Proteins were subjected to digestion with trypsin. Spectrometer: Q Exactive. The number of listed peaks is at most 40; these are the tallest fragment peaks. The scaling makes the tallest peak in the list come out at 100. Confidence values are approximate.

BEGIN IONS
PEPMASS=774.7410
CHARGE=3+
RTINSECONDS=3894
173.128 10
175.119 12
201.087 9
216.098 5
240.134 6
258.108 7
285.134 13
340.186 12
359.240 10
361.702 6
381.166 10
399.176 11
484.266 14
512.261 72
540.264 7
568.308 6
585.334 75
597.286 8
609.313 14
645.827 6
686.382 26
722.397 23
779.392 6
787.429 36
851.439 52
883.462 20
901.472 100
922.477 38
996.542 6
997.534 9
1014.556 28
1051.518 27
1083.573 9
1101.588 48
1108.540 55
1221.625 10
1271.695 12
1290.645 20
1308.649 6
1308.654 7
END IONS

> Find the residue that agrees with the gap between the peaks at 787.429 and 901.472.
The two peaks differ by 114.043; this matches asparagine (N), residue mass 114.043.

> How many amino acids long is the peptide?
21 residues long.

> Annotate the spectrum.
175.12 is y1; 201.09 is int EA; 216.10 is int NT; 258.11 is int AEG; 285.13 is b2; 340.19 is int PIE; 359.24 is y3; 361.70 is b6++; 381.17 is b3-H2O; 399.18 is b3; 484.27 is a4; 512.26 is b4; 540.26 is int PIEAE; 568.31 is y5-NH3; 585.33 is y5; 597.29 is int PIEAEG; 609.31 is b5; 645.83 is b12-H2O++; 686.38 is y6; 722.40 is b6; 787.43 is y7; 851.44 is b7; 883.46 is y8-H2O; 901.47 is y8; 922.48 is b8; 996.54 is y9-H2O; 997.53 is y9-NH3; 1014.56 is y9; 1051.52 is b9; 1083.57 is y10-H2O; 1101.59 is y10; 1108.54 is b10; 1221.63 is b11; 1271.70 is y12; 1290.65 is b12-H2O; 1308.65 is b12

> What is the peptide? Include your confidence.
1. HFNIPIEAEGLSINTTPEAIR, probability 99%

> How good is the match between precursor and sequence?
The deviation from the calculated m/z of 774.7411 is -0.2 ppm.

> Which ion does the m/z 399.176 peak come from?
m/z 399.176 corresponds to b3, i.e. the first 3 residues (HFN), charge 1+.